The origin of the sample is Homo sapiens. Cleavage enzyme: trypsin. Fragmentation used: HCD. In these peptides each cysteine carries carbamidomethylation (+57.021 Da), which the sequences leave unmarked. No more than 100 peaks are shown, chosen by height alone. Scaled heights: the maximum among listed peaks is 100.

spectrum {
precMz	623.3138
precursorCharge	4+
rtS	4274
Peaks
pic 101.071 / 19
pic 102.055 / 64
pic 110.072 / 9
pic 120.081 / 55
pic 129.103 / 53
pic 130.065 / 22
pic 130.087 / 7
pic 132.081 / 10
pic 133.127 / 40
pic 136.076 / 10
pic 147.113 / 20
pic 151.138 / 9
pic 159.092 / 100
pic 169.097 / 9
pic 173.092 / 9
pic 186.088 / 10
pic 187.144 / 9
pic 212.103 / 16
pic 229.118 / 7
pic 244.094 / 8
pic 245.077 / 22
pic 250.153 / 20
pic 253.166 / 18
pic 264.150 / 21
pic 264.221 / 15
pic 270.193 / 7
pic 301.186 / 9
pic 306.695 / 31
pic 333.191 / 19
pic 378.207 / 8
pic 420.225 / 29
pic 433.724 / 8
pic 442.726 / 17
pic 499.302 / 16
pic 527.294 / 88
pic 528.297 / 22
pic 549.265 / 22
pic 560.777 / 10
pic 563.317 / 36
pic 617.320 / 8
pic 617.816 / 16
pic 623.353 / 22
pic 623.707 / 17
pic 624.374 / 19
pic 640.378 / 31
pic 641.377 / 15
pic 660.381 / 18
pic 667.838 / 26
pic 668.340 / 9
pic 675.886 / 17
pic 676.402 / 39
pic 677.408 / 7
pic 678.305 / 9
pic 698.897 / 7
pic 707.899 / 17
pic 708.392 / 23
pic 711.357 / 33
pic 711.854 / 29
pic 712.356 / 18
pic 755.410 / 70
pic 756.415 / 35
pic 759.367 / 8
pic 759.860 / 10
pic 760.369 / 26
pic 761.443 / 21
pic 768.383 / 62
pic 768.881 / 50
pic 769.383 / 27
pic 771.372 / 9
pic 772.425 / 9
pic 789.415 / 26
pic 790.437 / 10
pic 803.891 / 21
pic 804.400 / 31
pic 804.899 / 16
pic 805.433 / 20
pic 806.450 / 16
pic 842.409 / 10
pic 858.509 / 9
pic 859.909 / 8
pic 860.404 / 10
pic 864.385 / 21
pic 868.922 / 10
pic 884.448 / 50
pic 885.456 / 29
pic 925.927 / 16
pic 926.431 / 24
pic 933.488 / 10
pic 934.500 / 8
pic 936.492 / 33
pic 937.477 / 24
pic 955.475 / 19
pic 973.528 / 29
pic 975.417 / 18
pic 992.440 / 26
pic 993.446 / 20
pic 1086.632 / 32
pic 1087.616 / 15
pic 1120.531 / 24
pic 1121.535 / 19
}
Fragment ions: 147.113 (y1), 333.191 (y2), 420.225 (y3), 549.265 (y4), 678.305 (y5), 864.385 (y6), 992.440 (y7), 1120.531 (y8), 560.777 (y8++), 617.320 (y9++), 667.838 (y10++), 711.357 (y11++), 768.383 (y12++), 803.891 (y13++), 925.927 (y15++), 270.193 (b2), 527.294 (b4), 264.150 (b4++), 640.378 (b5), 755.410 (b6), 378.207 (b6++), 884.448 (b7), 442.726 (b7++), 955.475 (b8), 129.103 (y1-H2O), 130.087 (y1-NH3), 975.417 (y7-NH3), 759.367 (y12-H2O++), 759.860 (y12-NH3++), 859.909 (y14-NH3++), 253.166 (b2-NH3), 433.724 (b7-H2O++), 937.477 (b8-H2O), 499.302 (a4), 186.088 (int. AN), 229.118 (int. LD), 245.077 (int. DE), 101.071 (immonium Q), 102.055 (immonium E), 159.092 (immonium W), 528.297 (b4 iso1), 641.377 (b5 iso1), 668.340 (y10++ iso1), 711.854 (y11++ iso1), 712.356 (y11++ iso2), 756.415 (b6 iso1), 768.881 (y12++ iso1), 769.383 (y12++ iso2), 804.400 (y13++ iso1), 804.899 (y13++ iso2), 860.404 (y14-NH3++ iso1), 885.456 (b7 iso1), 926.431 (y15++ iso1), 993.446 (y7 iso1), 1121.535 (y8 iso1)
Assignment: LRQELDEANSTIKQWEESWK
Probability correct: 99%
PTMs: none
Chemical formula: C109H168N30O37
Matched intensity: 63%
Taxon: Homo sapiens
Precursor neutral mass: 2489.226 Da